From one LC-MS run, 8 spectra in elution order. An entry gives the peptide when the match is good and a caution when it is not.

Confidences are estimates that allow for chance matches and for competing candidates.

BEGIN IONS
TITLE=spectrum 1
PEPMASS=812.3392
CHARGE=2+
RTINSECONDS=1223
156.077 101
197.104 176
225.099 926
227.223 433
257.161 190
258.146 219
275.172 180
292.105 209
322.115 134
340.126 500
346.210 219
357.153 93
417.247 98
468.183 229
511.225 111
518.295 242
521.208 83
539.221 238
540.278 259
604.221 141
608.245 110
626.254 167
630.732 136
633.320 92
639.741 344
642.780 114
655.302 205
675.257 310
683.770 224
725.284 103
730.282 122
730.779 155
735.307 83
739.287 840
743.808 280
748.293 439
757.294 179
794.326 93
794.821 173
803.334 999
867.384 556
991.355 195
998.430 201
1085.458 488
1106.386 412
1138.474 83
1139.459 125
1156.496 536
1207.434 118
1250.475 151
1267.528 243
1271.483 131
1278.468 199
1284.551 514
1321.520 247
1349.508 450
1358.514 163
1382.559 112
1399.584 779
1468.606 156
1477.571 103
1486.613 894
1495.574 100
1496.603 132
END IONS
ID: HSDQASMPDDTAAQK with a sodium ion in place of a proton (+21.982 Da); the site is not settled (0.90)
Taxon: Danio rerio
Peaks accounted for: 197.104 a2 | 225.099 b2 | 257.161 y2-H2O | 258.146 y2-NH3 | 275.172 y2 | 322.115 b3-H2O | 340.126 b3 | 346.210 y3 | 417.247 y4 | 468.183 b4 | 511.225 a5 | 518.295 y5 | 521.208 b5-H2O | 539.221 b5 | 604.221 b11²⁺ | 608.245 b6-H2O | 626.254 b6 | 630.732 b12-H2O²⁺ | 633.320 y6 | 639.741 b12²⁺ | 642.780 y12²⁺ | 675.257 b13²⁺ | 730.282 b14-H2O²⁺ | 730.779 b14-NH3²⁺ | 739.287 b14²⁺ | 743.808 y14²⁺ | 757.294 b7 | 803.334 precursor-H2O²⁺ | 867.384 y8 | 991.355 b9 | 998.430 y9 | 1085.458 y10 | 1106.386 b10 | 1138.474 y11-H2O | 1139.459 y11-NH3 | 1156.496 y11 | 1207.434 b11 | 1250.475 a12 | 1267.528 y12-NH3 | 1278.468 b12 | 1284.551 y12 | 1321.520 a13 | 1349.508 b13 | 1382.559 y13-NH3 | 1399.584 y13 | 1468.606 y14-H2O | 1477.571 b14 | 1486.613 y14

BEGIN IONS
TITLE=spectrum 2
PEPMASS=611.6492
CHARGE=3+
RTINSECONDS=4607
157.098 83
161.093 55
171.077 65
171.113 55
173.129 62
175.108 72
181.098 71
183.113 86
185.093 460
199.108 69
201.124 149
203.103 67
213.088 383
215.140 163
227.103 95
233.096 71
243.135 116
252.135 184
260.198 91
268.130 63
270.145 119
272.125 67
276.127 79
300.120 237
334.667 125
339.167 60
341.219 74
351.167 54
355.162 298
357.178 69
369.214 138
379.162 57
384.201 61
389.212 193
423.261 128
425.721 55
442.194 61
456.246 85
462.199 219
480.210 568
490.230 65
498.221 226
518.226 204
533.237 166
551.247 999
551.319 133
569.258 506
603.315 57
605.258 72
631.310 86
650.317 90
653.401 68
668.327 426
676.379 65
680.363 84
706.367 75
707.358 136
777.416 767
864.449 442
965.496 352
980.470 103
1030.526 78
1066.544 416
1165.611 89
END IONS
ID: [Delta:H(2)C(2)]-ADSPTAVVTTSPEQYIK (0.90)
Modified residues: an acetaldehyde adduct on the N-terminus
Calculated mass: 1831.9204 Da
Taxon: Danio rerio
Peaks accounted for: 171.113 int(AV) | 173.129 int(VT-CO) | 175.108 int(TT-CO) | 181.098 int(PT-H2O) | 183.113 int(VT-H2O) | 185.093 a2 | 199.108 int(PT) | 201.124 int(VT) | 203.103 int(TT) | 213.088 b2 | 227.103 int(PE) | 252.135 int(PTA-H2O) | 260.198 y2 | 270.145 int(PTA) | 272.125 a3 | 300.120 b3 | 355.162 int(PEQ) | 357.178 int(SPTA) | 369.214 int(PTAV) | 379.162 b4-H2O | 389.212 y6²⁺ | 423.261 y3 | 442.194 int(SPEQ) | 480.210 b5-H2O | 498.221 b5 | 518.226 int(PEQY) | 551.247 b6-H2O | 551.319 y4 | 569.258 b6 | 631.310 int(PEQYI) | 650.317 b7-H2O | 668.327 b7 | 680.363 y5 | 777.416 y6 | 864.449 y7 | 965.496 y8 | 1066.544 y9 | 1165.611 y10

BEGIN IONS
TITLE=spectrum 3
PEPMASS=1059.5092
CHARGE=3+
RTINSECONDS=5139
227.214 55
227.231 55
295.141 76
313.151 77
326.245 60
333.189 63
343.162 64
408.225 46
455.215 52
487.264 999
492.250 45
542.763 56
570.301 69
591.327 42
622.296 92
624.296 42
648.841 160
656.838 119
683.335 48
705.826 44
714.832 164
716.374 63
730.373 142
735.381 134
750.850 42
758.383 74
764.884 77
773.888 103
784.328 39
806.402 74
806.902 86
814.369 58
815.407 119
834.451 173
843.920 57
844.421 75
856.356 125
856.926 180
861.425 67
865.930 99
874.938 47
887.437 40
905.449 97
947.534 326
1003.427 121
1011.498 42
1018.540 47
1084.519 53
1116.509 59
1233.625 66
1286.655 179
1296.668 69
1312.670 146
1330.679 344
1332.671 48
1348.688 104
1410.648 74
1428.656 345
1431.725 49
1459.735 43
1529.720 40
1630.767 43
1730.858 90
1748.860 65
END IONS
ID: VILNDAAHLPHDYSTTPGGTLFSTT[Phospho]PGGTR (0.95)
Modified residues: phosphorylation on T25
Calculated mass: 3175.4976 Da
Taxon: Danio rerio
Peaks accounted for: 313.151 int(TPGG) | 326.245 b3 | 333.189 y3 | 343.162 int(LND) | 487.264 y5 | 570.301 y6-H3PO4 | 591.327 b11²⁺ | 648.841 b12²⁺ | 705.826 y14-H2O²⁺ | 714.832 y14²⁺ | 716.374 y15-H3PO4²⁺ | 730.373 b13²⁺ | 758.383 y8-H3PO4 | 764.884 b14-H2O²⁺ | 773.888 b14²⁺ | 815.407 b15-H2O²⁺ | 834.451 b8 | 856.356 y8 | 865.930 b16-H2O²⁺ | 874.938 b16²⁺ | 905.449 y9-H3PO4 | 947.534 b9 | 1003.427 y9 | 1018.540 y10-H3PO4 | 1116.509 y10 | 1233.625 y13-H3PO4 | 1296.668 b12 | 1330.679 y14-H3PO4 | 1410.648 y14-H2O | 1428.656 y14 | 1431.725 y15-H3PO4 | 1459.735 b13 | 1730.858 b16-H2O | 1748.860 b16

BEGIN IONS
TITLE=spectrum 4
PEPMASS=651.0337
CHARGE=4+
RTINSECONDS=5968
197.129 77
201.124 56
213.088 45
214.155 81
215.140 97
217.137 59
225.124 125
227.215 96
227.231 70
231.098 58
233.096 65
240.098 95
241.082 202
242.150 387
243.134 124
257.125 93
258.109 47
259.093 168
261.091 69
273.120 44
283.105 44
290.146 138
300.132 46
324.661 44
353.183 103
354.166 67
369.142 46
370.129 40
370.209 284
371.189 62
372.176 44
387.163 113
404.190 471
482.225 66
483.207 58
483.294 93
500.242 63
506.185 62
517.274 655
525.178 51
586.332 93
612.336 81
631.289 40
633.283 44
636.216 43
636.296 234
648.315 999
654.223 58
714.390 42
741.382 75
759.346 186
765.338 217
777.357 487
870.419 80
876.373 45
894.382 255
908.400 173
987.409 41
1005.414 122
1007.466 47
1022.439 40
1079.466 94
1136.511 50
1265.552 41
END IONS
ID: IQQLEEELEEEQGNMEMLNDR + an aluminium ion in place of three protons (+23.958 Da) (site open) (0.90)
Taxon: Danio rerio
Peaks accounted for: 214.155 a2 | 215.140 int(EL-CO) | 225.124 b2-NH3 | 231.098 int(EE-CO) | 233.096 int(ME-CO) | 240.098 int(EQ-H2O) | 241.082 int(EE-H2O) | 242.150 b2 | 243.134 int(EL) | 257.125 int(QQ) | 258.109 int(EQ) | 259.093 int(EE) | 261.091 int(ME) | 273.120 y2-NH3 | 290.146 y2 | 300.132 int(QGN) | 324.661 y5²⁺ | 353.183 b3-NH3 | 354.166 int(EEL-H2O) | 370.209 b3 | 372.176 int(EEL) | 387.163 y3-NH3 | 404.190 y3 | 483.294 b4 | 517.274 y4 | 525.178 int(LE[Cation:Al]EE) | 631.289 y5-NH3 | 636.296 b5 | 648.315 y5 | 759.346 y6-H2O | 765.338 b6 | 777.357 y6 | 876.373 b7-H2O | 894.382 b7 | 908.400 y7 | 1005.414 y8-NH3 | 1007.466 b8 | 1022.439 y8 | 1079.466 y9 | 1136.511 b9 | 1265.552 b10

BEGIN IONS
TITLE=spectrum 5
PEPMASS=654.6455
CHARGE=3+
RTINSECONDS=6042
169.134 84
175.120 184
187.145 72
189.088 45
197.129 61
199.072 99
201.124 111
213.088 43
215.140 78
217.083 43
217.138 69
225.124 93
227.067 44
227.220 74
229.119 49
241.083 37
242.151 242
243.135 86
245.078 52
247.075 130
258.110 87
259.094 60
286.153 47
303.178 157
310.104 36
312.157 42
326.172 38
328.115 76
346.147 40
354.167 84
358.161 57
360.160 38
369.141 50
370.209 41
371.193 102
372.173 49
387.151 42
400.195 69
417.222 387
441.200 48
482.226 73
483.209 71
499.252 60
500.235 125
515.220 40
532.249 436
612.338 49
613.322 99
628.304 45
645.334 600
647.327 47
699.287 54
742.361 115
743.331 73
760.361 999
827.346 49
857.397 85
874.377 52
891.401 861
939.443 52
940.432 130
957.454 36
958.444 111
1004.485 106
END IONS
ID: LQQ[Deamidated]ELEDTLMDLDNQR (0.90) or LQ[Deamidated]QELEDTLMDLDNQR (0.10)
Modified residues: deamidation on Q3
Calculated mass: 1960.9048 Da
Taxon: Danio rerio
Peaks accounted for under the best match: 175.120 y1 | 187.145 int(TL-CO) | 189.088 int(DT-CO) | 197.129 int(TL-H2O) | 199.072 int(DT-H2O) | 201.124 int(DL-CO) | 215.140 int(TL) | 217.083 int(DT) | 225.124 b2-NH3 | 227.067 int(ED-H2O) | 229.119 int(DL) | 241.083 int(Q[Deamidated]E-H2O) | 242.151 b2 | 243.135 int(EL) | 245.078 int(ED) | 247.075 int(MD) | 258.110 int(QQ[Deamidated]) | 259.094 int(Q[Deamidated]E) | 286.153 y2-NH3 | 303.178 y2 | 354.167 b3-NH3 | 358.161 int(LED) | 360.160 int(LMD) | 369.141 int(QQ[Deamidated]E-H2O) | 371.193 b3 | 372.173 y6-NH3²⁺ | 387.151 int(QQ[Deamidated]E) | 400.195 y3-NH3 | 417.222 y3 | 482.226 b4-H2O | 483.209 b4-NH3 | 500.235 b4 | 515.220 y4-NH3 | 532.249 y4 | 613.322 b5 | 628.304 y5-NH3 | 645.334 y5 | 742.361 b6 | 743.331 y6-NH3 | 760.361 y6 | 857.397 b7 | 874.377 y7-NH3 | 891.401 y7 | 940.432 b8-H2O | 958.444 b8 | 1004.485 y8

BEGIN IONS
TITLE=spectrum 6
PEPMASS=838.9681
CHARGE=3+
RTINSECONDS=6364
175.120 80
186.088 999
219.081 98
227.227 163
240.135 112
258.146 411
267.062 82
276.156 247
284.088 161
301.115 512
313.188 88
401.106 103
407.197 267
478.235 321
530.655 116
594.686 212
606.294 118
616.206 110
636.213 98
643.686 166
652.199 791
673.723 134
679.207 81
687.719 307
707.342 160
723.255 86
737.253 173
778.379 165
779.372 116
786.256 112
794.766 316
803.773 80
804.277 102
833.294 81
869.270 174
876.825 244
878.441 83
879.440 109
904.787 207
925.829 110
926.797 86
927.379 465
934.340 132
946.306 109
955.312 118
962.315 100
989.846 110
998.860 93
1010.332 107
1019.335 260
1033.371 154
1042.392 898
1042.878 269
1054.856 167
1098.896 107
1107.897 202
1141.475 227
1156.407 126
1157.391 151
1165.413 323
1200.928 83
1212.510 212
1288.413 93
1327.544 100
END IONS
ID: NADMSEDMQQDAVDC[Methylthio]ATQAMEK with a calcium ion in place of two protons (+37.947 Da) (unlocalised) (0.40)
Peaks accounted for: 186.088 b2 | 219.081 int(MS) | 258.146 y2-H2O | 276.156 y2 | 284.088 b3-NH3 | 301.115 b3 | 407.197 y3 | 478.235 y4 | 606.294 y5 | 707.342 y6 | 778.379 y7 | 833.294 precursor-NH3³⁺ | 925.829 y16-NH3²⁺ | 927.379 y8 | 934.340 y16²⁺ | 989.846 y17-H2O²⁺ | 998.860 y17²⁺ | 1033.371 y18-H2O²⁺ | 1098.896 y19-H2O²⁺ | 1107.897 y19²⁺ | 1141.475 y10 | 1156.407 y20-H2O²⁺ | 1165.413 y20²⁺ | 1200.928 y21²⁺ | 1212.510 y11 | 1327.544 y12

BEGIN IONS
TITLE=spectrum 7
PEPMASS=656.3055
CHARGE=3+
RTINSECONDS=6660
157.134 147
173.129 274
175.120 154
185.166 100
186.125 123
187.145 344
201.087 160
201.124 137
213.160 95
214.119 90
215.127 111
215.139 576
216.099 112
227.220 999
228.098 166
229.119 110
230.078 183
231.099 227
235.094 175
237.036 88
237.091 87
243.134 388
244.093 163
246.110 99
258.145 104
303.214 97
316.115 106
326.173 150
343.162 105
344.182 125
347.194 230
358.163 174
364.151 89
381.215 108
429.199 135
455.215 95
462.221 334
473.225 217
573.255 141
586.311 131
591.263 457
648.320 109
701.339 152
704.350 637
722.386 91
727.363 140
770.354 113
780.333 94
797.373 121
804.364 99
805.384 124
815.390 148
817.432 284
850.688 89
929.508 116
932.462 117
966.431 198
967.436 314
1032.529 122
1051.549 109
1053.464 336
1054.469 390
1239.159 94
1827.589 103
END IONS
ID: IQ[+0.9840]TELDNVSC[+45.9877]LLEDAEK (0.90)
Taxon: Danio rerio
Peaks accounted for: 186.125 int(NV-CO) | 201.087 int(AE) | 201.124 int(LD-CO) | 214.119 int(NV) | 215.139 a2 | 229.119 int(LD) | 230.078 int(DN) | 231.099 int(Q[+0.9840]T) | 237.036 int(SC[+45.9877]) | 243.134 b2 | 258.145 y2-H2O | 316.115 int(EDA) | 326.173 b3-H2O | 343.162 int(LDN) | 344.182 b3 | 347.194 y3 | 358.163 int(ELD) | 429.199 int(LEDA) | 455.215 b4-H2O | 462.221 y4 | 473.225 b4 | 573.255 y5-H2O | 586.311 b5 | 591.263 y5 | 701.339 b6 | 704.350 y6 | 797.373 b7-H2O | 817.432 y7 | 966.431 y8 | 1053.464 y9 | 1054.469 y9 13C

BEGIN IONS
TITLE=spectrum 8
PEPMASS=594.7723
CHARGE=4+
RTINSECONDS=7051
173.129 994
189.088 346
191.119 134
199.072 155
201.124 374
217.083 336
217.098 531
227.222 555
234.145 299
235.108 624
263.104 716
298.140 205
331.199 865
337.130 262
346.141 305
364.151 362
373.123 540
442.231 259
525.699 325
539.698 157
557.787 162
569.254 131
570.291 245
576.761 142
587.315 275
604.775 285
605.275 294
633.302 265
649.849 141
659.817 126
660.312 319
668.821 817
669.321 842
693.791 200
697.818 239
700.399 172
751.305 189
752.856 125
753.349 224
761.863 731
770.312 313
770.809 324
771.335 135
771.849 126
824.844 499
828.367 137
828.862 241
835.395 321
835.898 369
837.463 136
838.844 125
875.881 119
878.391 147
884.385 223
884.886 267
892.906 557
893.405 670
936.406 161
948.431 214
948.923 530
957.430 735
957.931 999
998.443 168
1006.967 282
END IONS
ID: unknown

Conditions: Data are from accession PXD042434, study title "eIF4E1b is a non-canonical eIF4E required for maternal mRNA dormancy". Material from Danio rerio was analysed. The study asks how the germline-specific cap-binding protein eIF4E1b stores and represses maternal mRNAs in zebrafish. Interaction partners were identified by anti-GFP immunoprecipitation with mass spectrometry from oocytes and embryos expressing GFP-tagged eIF4E1b or eIF4E1c, with wild-type lysates as bead controls. TMT proteomics of embryo stages and proteomics of mutant gonads were also performed. For digestion, trypsin was used. Tandem mass spectra were obtained by HCD.